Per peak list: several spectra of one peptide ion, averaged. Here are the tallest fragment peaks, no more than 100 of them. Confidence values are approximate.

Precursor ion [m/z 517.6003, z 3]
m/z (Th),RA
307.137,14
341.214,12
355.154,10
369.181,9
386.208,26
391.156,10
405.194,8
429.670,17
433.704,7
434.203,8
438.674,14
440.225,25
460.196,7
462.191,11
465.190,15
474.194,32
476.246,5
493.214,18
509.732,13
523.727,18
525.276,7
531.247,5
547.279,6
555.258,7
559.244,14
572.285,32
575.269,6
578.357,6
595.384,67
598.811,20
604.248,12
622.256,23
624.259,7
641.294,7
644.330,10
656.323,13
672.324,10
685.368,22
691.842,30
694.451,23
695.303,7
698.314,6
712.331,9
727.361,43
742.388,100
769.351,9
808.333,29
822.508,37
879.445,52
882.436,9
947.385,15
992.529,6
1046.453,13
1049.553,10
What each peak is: 355.154 -> b4; 369.181 -> y3-NH3; 386.208 -> y3; 391.156 -> internal-ADFG; 405.194 -> b8^2; 433.704 -> b9^2; 440.225 -> y7^2; 525.276 -> y9^2; 531.247 -> a6; 555.258 -> y4-NH3; 559.244 -> b6; 572.285 -> y4; 598.811 -> y10^2; 644.330 -> a7; 656.323 -> y11^2; 672.324 -> b7; 685.368 -> y5; 691.842 -> y12^2; 727.361 -> y13^2; 742.388 -> y6; 879.445 -> y7; 992.529 -> y8; 1049.553 -> y9
Proposed sequence: PAADFGIHGLWPNR
Probability: 99%
Theoretical neutral mass: 1549.7790 Da
Bonds covered: 11 of 13

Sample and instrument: Sample species: Zea mays. The peptide ions were fragmented by CID.